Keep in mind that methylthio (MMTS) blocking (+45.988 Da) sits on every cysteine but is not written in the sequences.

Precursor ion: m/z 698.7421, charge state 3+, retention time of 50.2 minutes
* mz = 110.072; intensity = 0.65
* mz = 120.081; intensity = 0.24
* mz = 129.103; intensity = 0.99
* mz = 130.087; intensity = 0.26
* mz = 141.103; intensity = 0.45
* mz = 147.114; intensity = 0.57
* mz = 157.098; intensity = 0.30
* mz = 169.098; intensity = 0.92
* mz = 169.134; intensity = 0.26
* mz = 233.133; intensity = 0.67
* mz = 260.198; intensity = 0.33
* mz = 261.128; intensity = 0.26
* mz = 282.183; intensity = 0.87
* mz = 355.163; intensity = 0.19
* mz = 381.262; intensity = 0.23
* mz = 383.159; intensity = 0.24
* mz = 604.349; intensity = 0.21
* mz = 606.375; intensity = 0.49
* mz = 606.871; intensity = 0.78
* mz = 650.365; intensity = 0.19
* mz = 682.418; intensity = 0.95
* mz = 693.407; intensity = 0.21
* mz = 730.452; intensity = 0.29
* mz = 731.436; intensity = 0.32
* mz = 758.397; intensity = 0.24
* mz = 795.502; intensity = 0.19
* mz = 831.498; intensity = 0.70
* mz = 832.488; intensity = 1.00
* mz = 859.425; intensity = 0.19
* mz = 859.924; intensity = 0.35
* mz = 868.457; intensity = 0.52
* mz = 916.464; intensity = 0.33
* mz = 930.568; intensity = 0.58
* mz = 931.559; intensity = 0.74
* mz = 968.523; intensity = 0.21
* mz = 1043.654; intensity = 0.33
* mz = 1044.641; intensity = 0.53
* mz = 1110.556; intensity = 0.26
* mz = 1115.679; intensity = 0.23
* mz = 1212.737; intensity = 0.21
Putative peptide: NKDHILLQLSHLPPEVLK (low)
Observed mass: 2093.204 Da
Peaks accounted for: y1 at 147.114, y2 at 260.198, y6 at 682.418, y7 at 795.502, b11++ at 650.365, y1-H2O at 129.103, y1-NH3 at 130.087, immonium H at 110.072

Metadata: Organism: Saccharomyces cerevisiae. Sample details: material: mitochondria; method: Orbitrap Exploris 480, DDA positive mode. Proteins were cut into peptides with trypsin.